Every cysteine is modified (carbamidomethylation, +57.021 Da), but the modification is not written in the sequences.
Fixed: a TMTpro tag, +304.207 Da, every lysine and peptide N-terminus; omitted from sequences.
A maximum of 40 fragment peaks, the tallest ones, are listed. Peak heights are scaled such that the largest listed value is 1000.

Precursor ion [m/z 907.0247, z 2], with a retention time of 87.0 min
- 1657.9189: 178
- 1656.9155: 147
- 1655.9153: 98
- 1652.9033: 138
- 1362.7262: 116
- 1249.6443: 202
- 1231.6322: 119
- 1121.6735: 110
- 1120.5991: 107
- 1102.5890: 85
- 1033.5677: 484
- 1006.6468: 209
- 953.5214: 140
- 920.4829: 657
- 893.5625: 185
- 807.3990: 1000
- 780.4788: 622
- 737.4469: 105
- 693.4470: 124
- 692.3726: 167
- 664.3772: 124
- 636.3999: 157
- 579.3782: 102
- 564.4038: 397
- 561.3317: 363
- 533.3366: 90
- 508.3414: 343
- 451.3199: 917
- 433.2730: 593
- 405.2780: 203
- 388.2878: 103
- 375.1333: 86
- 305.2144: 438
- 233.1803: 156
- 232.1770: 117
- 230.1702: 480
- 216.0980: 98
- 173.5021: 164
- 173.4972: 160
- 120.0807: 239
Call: QQMDLISELK
Estimated confidence: confident
PTMs: only the fixed ones
Calculated mass: 1812.0312 Da
Error: +2.0 ppm
Explained intensity: 72%
Cleavages seen: 9 of 9
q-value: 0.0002
Organism: Rattus norvegicus
Residues the ladder does not order: none
Matched peaks: 305.2144 -> whole tag | 375.1333 -> internal QMD | 405.2780 -> a1 | 433.2730 -> b1 | 451.3199 -> y1 | 533.3366 -> a2 | 561.3317 -> b2 | 564.4038 -> y2 | 664.3772 -> a3 | 692.3726 -> b3 | 693.4470 -> y3 | 780.4788 -> y4 | 807.3990 -> b4 | 893.5625 -> y5 | 920.4829 -> b5 | 1006.6468 -> y6 | 1033.5677 -> b6 | 1102.5890 -> b7-H2O | 1120.5991 -> b7 | 1121.6735 -> y7 | 1231.6322 -> b8-H2O | 1249.6443 -> b8 | 1362.7262 -> b9

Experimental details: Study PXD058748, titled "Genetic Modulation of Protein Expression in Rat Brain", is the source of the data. The sample under study is from Rattus norvegicus. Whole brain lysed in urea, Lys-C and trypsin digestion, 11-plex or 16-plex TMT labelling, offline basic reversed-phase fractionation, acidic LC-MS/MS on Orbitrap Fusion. Experimental condition: material: whole brain. Proteolytic enzyme: trypsin. Instrument: Orbitrap Fusion, HCD.